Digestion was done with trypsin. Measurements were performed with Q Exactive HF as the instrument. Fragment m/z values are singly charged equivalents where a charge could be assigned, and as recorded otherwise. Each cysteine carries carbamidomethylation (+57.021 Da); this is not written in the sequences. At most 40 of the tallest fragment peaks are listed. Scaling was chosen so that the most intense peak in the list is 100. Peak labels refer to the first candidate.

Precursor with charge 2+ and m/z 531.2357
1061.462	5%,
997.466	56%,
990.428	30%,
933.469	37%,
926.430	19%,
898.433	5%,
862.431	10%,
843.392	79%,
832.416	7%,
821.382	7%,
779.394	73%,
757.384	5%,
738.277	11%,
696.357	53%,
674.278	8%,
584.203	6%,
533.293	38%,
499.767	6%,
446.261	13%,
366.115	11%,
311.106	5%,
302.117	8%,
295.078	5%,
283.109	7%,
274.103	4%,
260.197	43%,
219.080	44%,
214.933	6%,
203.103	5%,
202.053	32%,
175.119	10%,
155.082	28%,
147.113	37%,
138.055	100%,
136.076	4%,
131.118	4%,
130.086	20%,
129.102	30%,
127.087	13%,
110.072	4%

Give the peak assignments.
* 147.113 = y1
* 260.197 = y2
* 446.261 = y4
* 533.293 = y5
* 696.357 = y6
* 843.392 = y7
* 990.428 = y8
* 219.080 = b2
* 366.115 = b3
* 129.102 = y1-H2O
* 130.086 = y1-NH3
* 779.394 = y7-CH4SO
* 926.430 = y8-CH4SO
* 155.082 = b2-CH4SO
* 302.117 = b3-CH4SO
* 738.277 = b7-CH4SO
* 1061.462 = precursor
* 274.103 = int. SGE
* 283.109 = int. M(ox)Y-CO
* 295.078 = int. M(ox)M(ox)
* 311.106 = int. M(ox)Y
* 136.076 = immonium Y

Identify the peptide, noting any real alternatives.
AM(ox)M(ox)YSGELK
Match probability: 98%
Alternatives: n/a

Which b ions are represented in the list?
b2 and b3.

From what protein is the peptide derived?
Inosine-5'-monophosphate dehydrogenase 2 (IMPDH2, P12268), residues 481 to 489.

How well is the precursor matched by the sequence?
Error in ppm: -0.1 (calculated m/z 531.2357).